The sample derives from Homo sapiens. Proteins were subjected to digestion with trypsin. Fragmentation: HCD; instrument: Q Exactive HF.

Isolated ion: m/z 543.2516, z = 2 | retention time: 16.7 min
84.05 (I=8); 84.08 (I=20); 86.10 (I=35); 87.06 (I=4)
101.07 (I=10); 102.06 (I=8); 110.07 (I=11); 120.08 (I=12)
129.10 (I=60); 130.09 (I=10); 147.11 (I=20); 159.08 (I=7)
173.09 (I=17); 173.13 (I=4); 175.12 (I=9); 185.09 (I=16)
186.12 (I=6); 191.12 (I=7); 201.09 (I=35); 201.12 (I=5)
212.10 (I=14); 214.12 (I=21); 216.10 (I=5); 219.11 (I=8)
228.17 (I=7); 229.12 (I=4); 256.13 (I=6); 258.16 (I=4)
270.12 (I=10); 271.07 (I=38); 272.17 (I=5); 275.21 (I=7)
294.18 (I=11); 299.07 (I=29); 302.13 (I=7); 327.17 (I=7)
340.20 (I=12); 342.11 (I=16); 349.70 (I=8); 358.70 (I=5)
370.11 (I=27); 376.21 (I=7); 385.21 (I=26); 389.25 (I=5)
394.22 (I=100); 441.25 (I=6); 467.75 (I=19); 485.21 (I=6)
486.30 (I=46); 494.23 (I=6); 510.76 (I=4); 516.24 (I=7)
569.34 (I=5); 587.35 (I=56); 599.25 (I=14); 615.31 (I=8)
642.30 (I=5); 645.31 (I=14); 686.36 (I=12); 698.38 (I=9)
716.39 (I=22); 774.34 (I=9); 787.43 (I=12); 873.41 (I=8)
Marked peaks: 147.11 is y1 | 275.21 is y2 | 389.25 is y3 | 486.30 is y4 | 587.35 is y5 | 294.18 is y5(2+) | 716.39 is y6 | 358.70 is y6(2+) | 787.43 is y7 | 394.22 is y7(2+) | 467.75 is y8(2+) | 299.07 is b2 | 370.11 is b3 | 129.10 is y1-H2O | 130.09 is y1-NH3 | 569.34 is y5-H2O | 698.38 is y6-H2O | 349.70 is y6-H2O(2+) | 385.21 is y7-H2O(2+) | 271.07 is a2 | 342.11 is a3 | 173.09 is internal AE-CO | 191.12 is internal FA-CO | 201.09 is internal AE | 212.10 is internal PN | 219.11 is internal FA | 302.13 is internal AET | 340.20 is internal PNK | 441.25 is internal TPNK | 84.05 is imm. E-H2O | 84.08 is imm. K-NH3 | 87.06 is imm. N | 102.06 is imm. E | 120.08 is imm. F
Candidates, best first:
1. C(triox)FAETPNKK: 90%
Monoisotopic mass: 1084.4859 Da | Precursor error: +2.5 ppm | Matched intensity: 72% | Source protein: 116 kDa U5 small nuclear ribonucleoprotein component (EFTUD2, Q15029) | Position in protein: 674-682 | Species: Homo sapiens